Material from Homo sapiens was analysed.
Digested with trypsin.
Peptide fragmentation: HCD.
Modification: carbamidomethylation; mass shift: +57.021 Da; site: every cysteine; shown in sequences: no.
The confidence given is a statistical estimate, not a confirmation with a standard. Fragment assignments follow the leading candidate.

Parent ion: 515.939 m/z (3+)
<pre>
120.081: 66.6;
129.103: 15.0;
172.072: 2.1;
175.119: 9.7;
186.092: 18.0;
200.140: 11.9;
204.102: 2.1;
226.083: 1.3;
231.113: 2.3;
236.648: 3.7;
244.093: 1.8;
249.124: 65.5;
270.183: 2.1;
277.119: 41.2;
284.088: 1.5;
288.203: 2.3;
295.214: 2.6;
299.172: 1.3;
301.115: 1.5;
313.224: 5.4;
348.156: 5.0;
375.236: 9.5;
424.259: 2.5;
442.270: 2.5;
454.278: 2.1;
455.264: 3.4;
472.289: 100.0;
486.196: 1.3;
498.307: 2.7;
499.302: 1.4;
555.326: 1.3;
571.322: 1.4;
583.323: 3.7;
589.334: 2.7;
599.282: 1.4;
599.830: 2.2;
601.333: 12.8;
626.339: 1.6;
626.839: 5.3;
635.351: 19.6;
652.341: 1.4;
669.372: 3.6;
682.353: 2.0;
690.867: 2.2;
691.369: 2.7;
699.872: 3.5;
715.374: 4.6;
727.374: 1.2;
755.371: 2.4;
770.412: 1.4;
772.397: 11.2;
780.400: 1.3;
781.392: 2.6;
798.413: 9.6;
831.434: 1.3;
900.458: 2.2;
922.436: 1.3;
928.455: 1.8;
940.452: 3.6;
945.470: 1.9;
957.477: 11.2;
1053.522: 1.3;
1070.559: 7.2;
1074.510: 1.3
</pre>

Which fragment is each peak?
[(472.289, "y4"), (120.081, "imm. F"), (249.124, "a2"), (277.119, "b2"), (635.351, "y12^2"), (601.333, "y5"), (200.140, "internal AK"), (957.477, "y9"), (772.397, "y7"), (175.119, "y1"), (375.236, "y3"), (1070.559, "y10"), (313.224, "internal AKI"), (626.839, "y12-NH3^2"), (348.156, "b3"), (715.374, "y6"), (236.648, "y4^2"), (583.323, "y5-H2O"), (940.452, "y9-NH3"), (699.872, "y13^2"), (455.264, "y4-NH3"), (589.334, "b5"), (691.369, "y13-H2O^2 isotope"), (442.270, "internal EAKI"), (755.371, "y7-NH3"), (288.203, "y2"), (599.830, "y11^2"), (690.867, "y13-H2O^2"), (900.458, "y8"), (454.278, "y4-H2O"), (172.072, "internal GN"), (928.455, "b9-NH3"), (244.093, "internal NE"), (626.339, "y12-H2O^2"), (301.115, "internal GNE"), (571.322, "b5-H2O"), (226.083, "internal NE-H2O"), (299.172, "internal IGQ"), (831.434, "b8")]

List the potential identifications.
FEAKIGQGNEPSIR [99%]

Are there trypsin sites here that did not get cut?
It contains 1, located after K4.